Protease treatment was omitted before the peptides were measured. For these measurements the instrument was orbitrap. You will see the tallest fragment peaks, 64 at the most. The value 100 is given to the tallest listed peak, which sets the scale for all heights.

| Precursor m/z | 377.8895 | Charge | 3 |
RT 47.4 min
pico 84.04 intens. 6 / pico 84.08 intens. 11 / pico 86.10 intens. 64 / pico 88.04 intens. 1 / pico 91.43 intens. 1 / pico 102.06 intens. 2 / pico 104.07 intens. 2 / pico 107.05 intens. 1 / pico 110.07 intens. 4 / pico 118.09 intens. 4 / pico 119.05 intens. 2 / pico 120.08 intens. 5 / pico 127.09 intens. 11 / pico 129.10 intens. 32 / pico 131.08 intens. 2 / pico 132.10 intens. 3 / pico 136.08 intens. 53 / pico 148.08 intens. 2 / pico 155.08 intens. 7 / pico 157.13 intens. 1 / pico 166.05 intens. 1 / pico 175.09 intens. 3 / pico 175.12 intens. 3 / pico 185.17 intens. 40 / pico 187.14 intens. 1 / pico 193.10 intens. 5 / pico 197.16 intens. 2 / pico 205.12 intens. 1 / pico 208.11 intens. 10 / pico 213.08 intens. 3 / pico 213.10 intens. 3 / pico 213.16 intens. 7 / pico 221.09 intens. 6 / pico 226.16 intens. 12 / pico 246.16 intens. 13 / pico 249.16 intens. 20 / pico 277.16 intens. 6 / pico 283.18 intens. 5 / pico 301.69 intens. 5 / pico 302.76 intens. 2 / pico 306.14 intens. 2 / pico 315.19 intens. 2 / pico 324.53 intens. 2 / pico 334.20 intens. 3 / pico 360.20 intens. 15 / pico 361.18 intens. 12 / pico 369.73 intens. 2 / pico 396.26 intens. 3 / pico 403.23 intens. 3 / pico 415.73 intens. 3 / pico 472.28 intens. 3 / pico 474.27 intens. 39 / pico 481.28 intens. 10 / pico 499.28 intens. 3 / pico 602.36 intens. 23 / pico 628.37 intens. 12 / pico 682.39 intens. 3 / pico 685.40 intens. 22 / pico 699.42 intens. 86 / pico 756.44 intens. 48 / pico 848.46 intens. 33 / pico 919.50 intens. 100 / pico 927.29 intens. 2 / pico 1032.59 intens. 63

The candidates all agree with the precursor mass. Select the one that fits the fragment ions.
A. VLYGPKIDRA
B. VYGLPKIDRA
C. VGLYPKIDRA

Best fit: A
Count of matched b and y ions: 10 for A, 7 for B and 7 for C.

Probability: 99%
Labelled peaks:
K-NH3 immonium: 84.08
L/I immonium: 86.10
D immonium: 88.04
int GP-CO: 127.09
Y immonium: 136.08
int GP: 155.08
a2: 185.17
int YG-CO: 193.10
b2: 213.16
int YG: 221.09
int PK: 226.16
y2: 246.16
int LY-CO: 249.16
int LY: 277.16
int GPK: 283.18
y5^2: 301.69
y3: 361.18
int GPKI: 396.26
y4: 474.27
y5: 602.36
y6-NH3: 682.39
y6: 699.42
y7: 756.44
y8: 919.50
y9: 1032.59